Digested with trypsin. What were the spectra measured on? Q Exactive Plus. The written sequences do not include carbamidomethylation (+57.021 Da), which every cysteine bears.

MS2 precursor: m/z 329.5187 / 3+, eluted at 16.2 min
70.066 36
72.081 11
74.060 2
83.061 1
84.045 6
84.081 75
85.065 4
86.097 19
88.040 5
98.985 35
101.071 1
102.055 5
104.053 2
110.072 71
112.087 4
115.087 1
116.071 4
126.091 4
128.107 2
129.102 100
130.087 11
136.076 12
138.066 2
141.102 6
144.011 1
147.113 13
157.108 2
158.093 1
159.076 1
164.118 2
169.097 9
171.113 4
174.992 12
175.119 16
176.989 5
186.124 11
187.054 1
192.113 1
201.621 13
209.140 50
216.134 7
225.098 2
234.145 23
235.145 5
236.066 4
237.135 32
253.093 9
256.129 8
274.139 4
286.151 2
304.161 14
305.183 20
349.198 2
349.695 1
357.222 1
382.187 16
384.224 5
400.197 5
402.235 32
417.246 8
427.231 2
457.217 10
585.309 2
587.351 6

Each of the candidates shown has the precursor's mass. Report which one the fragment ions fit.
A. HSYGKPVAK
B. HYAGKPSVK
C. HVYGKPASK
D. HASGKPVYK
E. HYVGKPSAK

(C)

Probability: 0.99
Ions assigned: 70.066 -> imm(P) | 72.081 -> imm(V) | 74.060 -> y1(2+) | 84.081 -> imm(K-NH3) | 110.072 -> imm(H) | 129.102 -> y1-H2O | 130.087 -> y1-NH3 | 136.076 -> imm(Y) | 141.102 -> internal-PA-CO | 147.113 -> y1 | 159.076 -> internal-AS | 169.097 -> internal-PA | 186.124 -> internal-GK | 201.621 -> y4(2+) | 209.140 -> a2 | 216.134 -> y2-H2O | 234.145 -> y2 | 237.135 -> b2 | 256.129 -> internal-PAS | 305.183 -> y3 | 382.187 -> b3-H2O | 384.224 -> y4-H2O | 400.197 -> b3 | 402.235 -> y4 | 457.217 -> b4 | 585.309 -> b5 | 587.351 -> y6